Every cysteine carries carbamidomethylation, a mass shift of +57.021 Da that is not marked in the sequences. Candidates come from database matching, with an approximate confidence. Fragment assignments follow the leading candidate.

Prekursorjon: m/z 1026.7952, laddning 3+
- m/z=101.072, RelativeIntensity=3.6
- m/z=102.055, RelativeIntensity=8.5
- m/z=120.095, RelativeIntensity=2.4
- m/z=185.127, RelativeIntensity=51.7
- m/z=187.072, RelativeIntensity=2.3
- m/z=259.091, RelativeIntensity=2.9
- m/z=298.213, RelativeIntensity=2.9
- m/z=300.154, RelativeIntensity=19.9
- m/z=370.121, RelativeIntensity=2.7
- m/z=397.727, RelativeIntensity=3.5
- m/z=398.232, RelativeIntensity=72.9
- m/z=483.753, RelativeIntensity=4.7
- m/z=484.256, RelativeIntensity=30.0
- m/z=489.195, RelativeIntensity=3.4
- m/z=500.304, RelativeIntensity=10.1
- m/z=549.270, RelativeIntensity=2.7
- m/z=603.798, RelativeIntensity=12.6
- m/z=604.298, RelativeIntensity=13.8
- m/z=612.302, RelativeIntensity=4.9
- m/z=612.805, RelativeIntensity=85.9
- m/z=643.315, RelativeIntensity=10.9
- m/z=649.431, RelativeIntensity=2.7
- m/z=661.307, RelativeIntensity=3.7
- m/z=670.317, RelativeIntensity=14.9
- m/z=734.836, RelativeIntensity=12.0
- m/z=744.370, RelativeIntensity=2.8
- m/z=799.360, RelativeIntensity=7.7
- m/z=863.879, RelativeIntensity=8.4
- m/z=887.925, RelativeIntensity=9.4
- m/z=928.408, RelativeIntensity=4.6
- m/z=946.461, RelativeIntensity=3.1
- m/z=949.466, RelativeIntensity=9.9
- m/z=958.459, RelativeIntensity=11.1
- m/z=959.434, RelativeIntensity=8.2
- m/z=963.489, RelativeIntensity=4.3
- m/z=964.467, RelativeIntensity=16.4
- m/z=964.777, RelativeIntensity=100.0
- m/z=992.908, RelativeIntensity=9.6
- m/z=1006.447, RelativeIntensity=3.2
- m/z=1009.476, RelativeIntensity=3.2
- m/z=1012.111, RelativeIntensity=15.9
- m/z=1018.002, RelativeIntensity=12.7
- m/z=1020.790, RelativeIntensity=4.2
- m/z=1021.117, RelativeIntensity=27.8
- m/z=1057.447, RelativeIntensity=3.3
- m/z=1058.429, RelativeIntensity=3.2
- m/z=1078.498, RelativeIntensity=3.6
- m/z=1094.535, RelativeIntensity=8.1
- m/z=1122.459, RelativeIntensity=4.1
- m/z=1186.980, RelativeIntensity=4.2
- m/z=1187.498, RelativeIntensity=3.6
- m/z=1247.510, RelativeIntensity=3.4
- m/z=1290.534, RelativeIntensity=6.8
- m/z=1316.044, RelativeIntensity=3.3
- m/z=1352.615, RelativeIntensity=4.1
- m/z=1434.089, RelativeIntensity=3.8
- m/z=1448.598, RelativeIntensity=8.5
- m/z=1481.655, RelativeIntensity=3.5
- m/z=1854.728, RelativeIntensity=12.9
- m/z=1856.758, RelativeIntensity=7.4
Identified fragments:
964.777 y23+++
612.805 y10++
398.232 y6++
185.127 y1
484.256 y8++
1021.117 precursor-NH3+++
300.154 b3
670.317 y11++
604.298 y10-NH3++
603.798 y10-H2O++
734.836 y12++
500.304 y4
102.055 imm(E)
863.879 y14++
1094.535 b9
799.360 y13++
928.408 y15++
1020.790 precursor-H2O+++
1352.615 b11
661.307 y11-H2O++
101.072 imm(Q)
1481.655 b12
1057.447 y17++
298.213 y2
259.091 EE internal
187.072 b2
Putative peptide: ADLLQR(+10.01)EEEEEEEEDQEGDR(+10.01)ETTIR(+10.01), high, 99%
Modifications: a heavy SILAC label on R6, a heavy SILAC label on R20 and a heavy SILAC label on R25
Molecular formula: C103[13C]18H194N24[15N]12O56
Calculated mass: 3077.3687 Da
Mass error: -1.6 ppm
Bonds covered: 15 of 24
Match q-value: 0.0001
Measured neutral mass: 3077.364 Da

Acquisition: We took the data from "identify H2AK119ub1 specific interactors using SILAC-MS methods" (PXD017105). Source organism: Homo sapiens. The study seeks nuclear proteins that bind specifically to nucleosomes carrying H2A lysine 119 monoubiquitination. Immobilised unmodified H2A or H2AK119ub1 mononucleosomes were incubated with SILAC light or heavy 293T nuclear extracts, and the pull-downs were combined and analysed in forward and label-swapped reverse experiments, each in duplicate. Protease: trypsin. Fragmentation: HCD; instrument: Q Exactive.